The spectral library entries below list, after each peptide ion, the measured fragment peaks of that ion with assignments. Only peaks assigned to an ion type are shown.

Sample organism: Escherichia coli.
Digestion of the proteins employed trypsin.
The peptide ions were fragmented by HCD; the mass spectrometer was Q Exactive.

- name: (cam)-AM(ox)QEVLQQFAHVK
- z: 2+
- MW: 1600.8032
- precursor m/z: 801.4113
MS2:
120.080|26 immonium F
129.102|77 y1-H2O
130.086|30 y1-NH3
147.112|39 y1
212.102|39 b2-CH4SO
276.102|100 b2
357.179|22 int QEV
383.239|50 y3
404.159|39 b3
454.276|52 y4
469.204|19 b4-CH4SO
504.214|18 int M(ox)QEV
533.203|55 b4
601.346|40 y5
632.267|37 b5
729.398|21 y6
840.443|22 y7-NH3
855.388|19 b7-H2O
857.461|35 y7
970.540|61 y8
1069.609|42 y9
1309.691|20 y11-NH3
1326.710|23 y11
Probability: 0.85